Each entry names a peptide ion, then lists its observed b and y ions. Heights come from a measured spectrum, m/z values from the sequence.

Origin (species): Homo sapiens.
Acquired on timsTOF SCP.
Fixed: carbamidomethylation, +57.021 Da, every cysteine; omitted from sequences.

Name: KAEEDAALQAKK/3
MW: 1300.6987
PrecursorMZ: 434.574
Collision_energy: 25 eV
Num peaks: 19
275.208 40 y2
294.197 24 y5++
329.182 32 b3
346.245 41 y3
422.748 39 y8++
458.225 30 b4
474.303 54 y4
551.791 42 y10++
573.251 23 b5
587.309 76 y11++
587.388 26 y5
644.289 27 b6
658.425 25 y6
715.326 100 b7
729.462 21 y7
828.410 21 b8
844.489 14 y8
973.531 17 y9
1027.505 18 b10

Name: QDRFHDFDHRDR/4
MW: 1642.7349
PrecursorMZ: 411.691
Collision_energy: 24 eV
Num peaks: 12
290.146 25 y2
292.157 100 y4++
349.670 46 y5++
400.178 48 b6++
400.194 27 b3
423.204 61 y6++
473.712 49 b7++
480.718 70 y7++
531.225 61 b8++
547.262 54 b4
684.321 45 b5
698.333 38 y5

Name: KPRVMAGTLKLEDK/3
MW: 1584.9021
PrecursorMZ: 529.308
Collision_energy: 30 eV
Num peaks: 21
262.140 65 y2
342.205 100 b6++
373.226 73 y6++
391.182 42 y3
421.239 73 b8++
504.266 51 y4
541.829 49 b10++
598.371 62 b11++
612.365 30 b5
632.361 55 y5
662.892 77 b12++
720.406 48 b13++
729.411 49 y13++
740.424 36 b7
745.445 40 y6
841.471 60 b8
846.493 70 y7
903.515 30 y8
954.555 44 b9
1105.592 30 y10
1457.814 5 y13

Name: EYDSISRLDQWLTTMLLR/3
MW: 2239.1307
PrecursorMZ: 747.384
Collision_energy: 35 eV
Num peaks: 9
408.140 80 b3
424.257 100 y7++
532.328 45 y4
581.326 82 y9++
633.375 56 y5
734.423 38 y6
847.507 38 y7
873.490 35 y14++
917.006 65 y15++